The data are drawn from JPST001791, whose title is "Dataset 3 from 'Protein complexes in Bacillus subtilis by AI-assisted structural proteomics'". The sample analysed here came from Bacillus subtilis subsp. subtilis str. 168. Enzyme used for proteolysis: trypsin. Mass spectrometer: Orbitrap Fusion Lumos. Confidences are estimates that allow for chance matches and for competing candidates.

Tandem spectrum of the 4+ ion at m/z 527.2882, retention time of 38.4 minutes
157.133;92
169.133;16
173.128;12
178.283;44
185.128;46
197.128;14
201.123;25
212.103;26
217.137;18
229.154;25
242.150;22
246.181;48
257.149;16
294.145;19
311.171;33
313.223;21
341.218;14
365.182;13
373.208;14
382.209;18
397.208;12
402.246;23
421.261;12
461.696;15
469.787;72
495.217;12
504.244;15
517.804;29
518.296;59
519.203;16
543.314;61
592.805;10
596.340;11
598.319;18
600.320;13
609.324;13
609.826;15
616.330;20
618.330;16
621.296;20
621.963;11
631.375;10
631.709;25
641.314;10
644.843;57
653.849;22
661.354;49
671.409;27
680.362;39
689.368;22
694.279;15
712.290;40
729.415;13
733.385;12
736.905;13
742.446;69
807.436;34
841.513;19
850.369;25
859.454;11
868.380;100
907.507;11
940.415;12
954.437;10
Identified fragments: 373.21 [y3 +PEK], 618.33 [y10 2+], 653.85 [y11 2+ +A], 689.37 [y12 2+ +A], 201.12 [b2 +VT], 616.33 [b7], 729.42 [b8 +L], 242.15 [y4-H2O 2+], 609.32 [y10-H2O 2+], 644.84 [y11-H2O 2+], 680.36 [y12-H2O 2+], 736.91 [y13-H2O 2+], 859.45 [y16-H2O 2+], 598.32 [b7-H2O], 173.13 [a2], 609.83 [y10-H2O 2+ 13C]
Best hit: VTAVSSALAAETYDLIKPEK, 90%
Matched intensity: 20%; Protein match: N-acetyl-alpha-D-glucosaminyl L-malate synthase (bshA, P42982); Protein positions: 148-167; Stretches of unproven order: V1-T2, A3-A7, E11-K17, P18-K20